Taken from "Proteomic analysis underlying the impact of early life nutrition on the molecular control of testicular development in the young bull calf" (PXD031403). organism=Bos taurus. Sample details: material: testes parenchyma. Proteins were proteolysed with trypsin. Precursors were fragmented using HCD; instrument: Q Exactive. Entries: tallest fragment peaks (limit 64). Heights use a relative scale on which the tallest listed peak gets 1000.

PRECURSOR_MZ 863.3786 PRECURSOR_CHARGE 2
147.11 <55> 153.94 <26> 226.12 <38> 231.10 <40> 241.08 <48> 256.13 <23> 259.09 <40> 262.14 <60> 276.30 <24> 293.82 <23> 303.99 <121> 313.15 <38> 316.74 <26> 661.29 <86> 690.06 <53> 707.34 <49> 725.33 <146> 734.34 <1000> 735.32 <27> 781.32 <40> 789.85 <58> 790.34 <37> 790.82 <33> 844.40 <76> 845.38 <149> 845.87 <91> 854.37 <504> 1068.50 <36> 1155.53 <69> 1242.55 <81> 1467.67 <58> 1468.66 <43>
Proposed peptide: EEPGASSSHHGSMGLDK, secure, 99%
Elemental formula: C69H108N22O28S | Monoisotopic mass: 1724.7424 Da | Mass error: +0.1 ppm | Intensity explained: 77% | Cleavages seen: 8 of 16 | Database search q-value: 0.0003 | Specificity: one end was not made by the enzyme | Residues the ladder does not order: P3-A5, S8-H9, G11-L15
Labelled peaks: y1 +K (147.11) | y2 +D (262.14) | y7 (707.34) | y8 +H (844.40) | y10 +SH (1068.50) | y11 +S (1155.53) | y12 +S (1242.55) | y15 +PGA (1467.67) | y15(2+) (734.34) | b2 +EE (259.09) | b16(2+) (790.34) | y15-H2O(2+) (725.33) | y16-H2O(2+) (789.85) | b2-H2O (241.08) | b16-H2O(2+) (781.32) | a2 (231.10) | precursor-H2O(2+) (854.37) | int(PGA) (226.12) | int(PGAS) (313.15)